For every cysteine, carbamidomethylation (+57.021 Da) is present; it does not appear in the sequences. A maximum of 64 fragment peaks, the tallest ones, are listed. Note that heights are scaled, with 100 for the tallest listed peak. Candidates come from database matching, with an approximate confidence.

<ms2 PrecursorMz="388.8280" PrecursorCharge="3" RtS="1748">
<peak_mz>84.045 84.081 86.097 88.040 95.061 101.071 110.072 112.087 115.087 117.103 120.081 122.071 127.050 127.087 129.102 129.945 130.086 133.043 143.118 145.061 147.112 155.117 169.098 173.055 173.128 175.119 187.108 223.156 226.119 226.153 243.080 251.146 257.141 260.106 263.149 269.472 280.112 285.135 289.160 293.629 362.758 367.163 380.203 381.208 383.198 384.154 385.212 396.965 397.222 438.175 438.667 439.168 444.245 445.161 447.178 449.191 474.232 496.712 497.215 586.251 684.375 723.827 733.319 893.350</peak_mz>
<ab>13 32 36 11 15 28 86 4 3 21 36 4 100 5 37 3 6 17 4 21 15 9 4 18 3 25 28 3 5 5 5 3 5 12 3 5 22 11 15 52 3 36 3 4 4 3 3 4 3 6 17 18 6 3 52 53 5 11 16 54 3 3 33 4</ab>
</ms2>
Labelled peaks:
88.040 Imm-D
110.072 Imm-H
112.087 Imm-R-17
120.081 Imm-F
133.043 Imm-C(cam)
145.061 a(2)
173.055 b(2)
175.119 y(1)
257.141 int(FH-28)
260.106 int(VC)
285.135 int(FH)
289.160 y(2)
293.629 y(4)^2
367.163 y(5)^2
447.178 y(6)^2
449.191 y(3)
496.712 y(7)^2
586.251 y(4)
733.319 y(5)
893.350 y(6)
Ranking:
1. GDVCFHCNR (confident, 99%)
Formula: C46H69N17O15S2 | Calculated monoisotopic mass: 1163.4600 Da | Mass error: +1.8 ppm | Backbone bonds with an ion: 7 of 8

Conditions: organism=Homo sapiens. Sample details: material: peripheral blood mononuclear cell nuclear extract; treatment: none (nuclear proteome); extract: nuclear extract, FASP digest; method: label-free, SAX fractionation; fraction: SAX pH 11. Fragmented using HCD.